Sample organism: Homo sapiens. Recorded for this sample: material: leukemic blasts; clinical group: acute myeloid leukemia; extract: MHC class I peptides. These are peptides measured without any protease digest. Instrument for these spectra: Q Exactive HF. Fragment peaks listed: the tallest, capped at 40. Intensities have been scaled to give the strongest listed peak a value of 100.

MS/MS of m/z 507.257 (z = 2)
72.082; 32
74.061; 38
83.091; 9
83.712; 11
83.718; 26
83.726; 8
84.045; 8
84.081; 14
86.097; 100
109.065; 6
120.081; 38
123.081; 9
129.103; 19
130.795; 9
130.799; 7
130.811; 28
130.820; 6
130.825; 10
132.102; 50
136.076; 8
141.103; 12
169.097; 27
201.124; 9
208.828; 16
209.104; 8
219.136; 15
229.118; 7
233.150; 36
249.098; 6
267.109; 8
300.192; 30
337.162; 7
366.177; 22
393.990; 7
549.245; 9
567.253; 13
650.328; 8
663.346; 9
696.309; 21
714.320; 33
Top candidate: AHQETFPAL
Match confidence: 0.99
Mods: none | Theoretical neutral mass: 1012.4978 Da | Share of listed intensity explained: 53% | Bonds covered: 5 of 8 | Protein: Retinoic acid receptor alpha (RARA, P10276) | Position in protein: 194-202 | Order not shown by the fragments: A1-H2, E4-T5, P7-A8
Peaks accounted for:
72.082; 32 unassigned
74.061; 38 T immonium
83.091; 9 unassigned
83.712; 11 unassigned
83.718; 26 unassigned
83.726; 8 unassigned
84.045; 8 E-H2O immonium
84.081; 14 unassigned
86.097; 100 L/I immonium
109.065; 6 unassigned
120.081; 38 F immonium
123.081; 9 unassigned
129.103; 19 unassigned
130.795; 9 unassigned
130.799; 7 unassigned
130.811; 28 unassigned
130.820; 6 unassigned
130.825; 10 unassigned
132.102; 50 y1
136.076; 8 unassigned
141.103; 12 PA-CO internal
169.097; 27 PA internal
201.124; 9 unassigned
208.828; 16 unassigned
209.104; 8 b2
219.136; 15 unassigned
229.118; 7 unassigned
233.150; 36 unassigned
249.098; 6 unassigned
267.109; 8 unassigned
300.192; 30 y3
337.162; 7 b3
366.177; 22 unassigned
393.990; 7 unassigned
549.245; 9 b5-H2O
567.253; 13 b5
650.328; 8 unassigned
663.346; 9 unassigned
696.309; 21 b6-H2O
714.320; 33 b6